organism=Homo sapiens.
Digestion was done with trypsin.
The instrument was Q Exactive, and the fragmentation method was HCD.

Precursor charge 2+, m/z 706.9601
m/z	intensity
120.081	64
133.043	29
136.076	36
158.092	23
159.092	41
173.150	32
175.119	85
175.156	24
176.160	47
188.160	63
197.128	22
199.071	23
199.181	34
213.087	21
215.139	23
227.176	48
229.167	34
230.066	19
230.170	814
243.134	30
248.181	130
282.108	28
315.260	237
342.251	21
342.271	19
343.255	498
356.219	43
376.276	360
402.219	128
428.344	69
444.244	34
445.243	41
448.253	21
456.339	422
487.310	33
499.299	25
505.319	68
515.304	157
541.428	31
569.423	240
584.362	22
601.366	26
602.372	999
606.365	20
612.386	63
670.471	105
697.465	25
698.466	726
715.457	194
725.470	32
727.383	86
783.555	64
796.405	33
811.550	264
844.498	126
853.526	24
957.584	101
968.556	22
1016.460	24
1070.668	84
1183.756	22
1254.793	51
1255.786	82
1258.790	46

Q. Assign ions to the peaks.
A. {"y1": 376.28, "y2": 505.32, "y3": 602.37, "y4": 715.46, "y5": 844.50, "y6": 957.58, "y7": 1070.67, "b1": 343.26, "b2": 456.34, "b3": 569.42, "b4": 698.47, "b5": 811.55, "y2-H2O": 487.31, "y3-H2O": 584.36, "a1": 315.26, "a2": 428.34, "a3": 541.43, "a4": 670.47, "a5": 783.56, "int(LL-CO)": 199.18, "int(LE-CO)": 215.14, "int(LL)": 227.18, "int(LE)": 243.13, "int(LLE)": 356.22, "intact tag": 230.17}

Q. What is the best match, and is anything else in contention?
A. (+229.16)-LLLEIPEK(+229.16) (firm, 99%)

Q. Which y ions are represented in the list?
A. y1, y2, y3, y4, y5, y6 and y7.